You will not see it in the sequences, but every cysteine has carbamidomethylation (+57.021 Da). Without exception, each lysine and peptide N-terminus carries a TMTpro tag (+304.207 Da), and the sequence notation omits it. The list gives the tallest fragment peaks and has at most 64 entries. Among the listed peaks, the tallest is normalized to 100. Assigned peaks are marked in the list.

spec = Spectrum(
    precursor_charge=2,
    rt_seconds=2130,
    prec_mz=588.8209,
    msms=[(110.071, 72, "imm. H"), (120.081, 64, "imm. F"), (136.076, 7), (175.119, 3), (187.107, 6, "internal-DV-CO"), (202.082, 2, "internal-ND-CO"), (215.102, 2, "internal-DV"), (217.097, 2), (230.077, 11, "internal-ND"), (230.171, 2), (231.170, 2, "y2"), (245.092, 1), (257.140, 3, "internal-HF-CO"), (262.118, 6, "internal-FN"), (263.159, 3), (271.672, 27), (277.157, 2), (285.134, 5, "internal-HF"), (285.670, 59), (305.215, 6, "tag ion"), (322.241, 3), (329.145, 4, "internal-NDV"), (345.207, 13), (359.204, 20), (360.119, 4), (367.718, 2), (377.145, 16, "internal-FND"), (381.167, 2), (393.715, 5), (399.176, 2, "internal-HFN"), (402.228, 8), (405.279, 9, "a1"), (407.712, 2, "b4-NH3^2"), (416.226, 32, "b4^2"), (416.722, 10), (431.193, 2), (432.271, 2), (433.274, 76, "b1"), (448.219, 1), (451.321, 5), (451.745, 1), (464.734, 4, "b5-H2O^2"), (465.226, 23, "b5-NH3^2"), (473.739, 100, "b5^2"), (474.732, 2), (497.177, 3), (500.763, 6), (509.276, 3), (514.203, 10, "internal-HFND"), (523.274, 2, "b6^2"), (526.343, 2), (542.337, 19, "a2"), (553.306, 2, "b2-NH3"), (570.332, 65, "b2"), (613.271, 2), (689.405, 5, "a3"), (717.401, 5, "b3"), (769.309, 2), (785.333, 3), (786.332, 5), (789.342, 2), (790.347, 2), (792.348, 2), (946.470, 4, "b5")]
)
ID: QHFNDVL (90%)
Molecular formula: C47[13C]7H82N12[15N]2O15; Error: +1.1 ppm; Share of listed intensity explained: 72%; Species: Homo sapiens; Observed mass: 1175.627 Da; Order taken from the database: none

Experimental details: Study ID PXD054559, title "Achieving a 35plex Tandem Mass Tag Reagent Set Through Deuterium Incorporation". The sample material stems from Homo sapiens. Experimental condition: material: cells. Proteolytic enzyme: trypsin. Ions fragmented via HCD.